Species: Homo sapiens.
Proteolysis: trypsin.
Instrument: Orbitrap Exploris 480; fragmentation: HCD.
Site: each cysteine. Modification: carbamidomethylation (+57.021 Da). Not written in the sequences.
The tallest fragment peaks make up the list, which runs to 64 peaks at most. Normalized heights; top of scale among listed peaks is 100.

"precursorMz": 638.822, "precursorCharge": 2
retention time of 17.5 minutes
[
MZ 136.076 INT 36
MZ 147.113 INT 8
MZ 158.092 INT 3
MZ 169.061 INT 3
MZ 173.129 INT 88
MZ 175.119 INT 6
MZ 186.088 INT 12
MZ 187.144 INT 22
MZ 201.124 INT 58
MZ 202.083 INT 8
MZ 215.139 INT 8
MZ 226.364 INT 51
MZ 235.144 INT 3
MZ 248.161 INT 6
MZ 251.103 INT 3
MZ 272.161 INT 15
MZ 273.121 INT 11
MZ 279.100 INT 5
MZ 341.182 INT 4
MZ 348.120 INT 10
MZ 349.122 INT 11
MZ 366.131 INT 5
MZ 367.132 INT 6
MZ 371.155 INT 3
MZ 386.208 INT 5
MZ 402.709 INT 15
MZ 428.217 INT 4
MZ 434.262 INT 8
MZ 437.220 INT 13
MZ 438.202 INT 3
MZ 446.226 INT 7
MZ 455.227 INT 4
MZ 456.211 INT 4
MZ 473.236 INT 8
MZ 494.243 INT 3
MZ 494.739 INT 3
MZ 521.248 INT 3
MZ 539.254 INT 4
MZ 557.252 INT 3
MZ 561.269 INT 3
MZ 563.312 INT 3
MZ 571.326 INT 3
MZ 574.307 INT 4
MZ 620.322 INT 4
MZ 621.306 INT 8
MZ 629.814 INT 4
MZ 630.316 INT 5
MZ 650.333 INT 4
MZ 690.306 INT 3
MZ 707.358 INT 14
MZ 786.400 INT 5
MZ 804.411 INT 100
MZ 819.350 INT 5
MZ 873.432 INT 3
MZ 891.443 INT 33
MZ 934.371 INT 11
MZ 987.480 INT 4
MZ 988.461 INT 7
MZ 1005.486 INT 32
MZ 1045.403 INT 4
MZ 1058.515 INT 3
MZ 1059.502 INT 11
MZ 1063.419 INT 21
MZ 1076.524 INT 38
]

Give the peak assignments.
{"147.11": "y1", "248.16": "y2", "434.26": "y4", "650.33": "y6", "707.36": "y7", "804.41": "y8", "402.71": "y8++", "891.44": "y9", "446.23": "y9++", "1005.49": "y10", "1076.52": "y11", "201.12": "b2", "272.16": "b3", "386.21": "b4", "473.24": "b5", "786.40": "y8-H2O", "873.43": "y9-H2O", "437.22": "y9-H2O++", "987.48": "y10-H2O", "988.46": "y10-NH3", "494.24": "y10-H2O++", "494.74": "y10-NH3++", "1058.52": "y11-H2O", "1059.50": "y11-NH3", "455.23": "b5-H2O", "456.21": "b5-NH3", "173.13": "a2", "629.81": "prec-H2O++", "630.32": "prec-NH3++", "158.09": "internal AN-CO", "186.09": "internal AN", "202.08": "internal NS", "273.12": "internal ANS", "371.16": "internal PGSE"}

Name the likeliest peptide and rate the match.
SLANSPGSESVTK
Probability: 0.99

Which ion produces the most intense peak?
Ion y8 is the peak at m/z 804.411: the last 8 residues (PGSESVTK), charge 1+.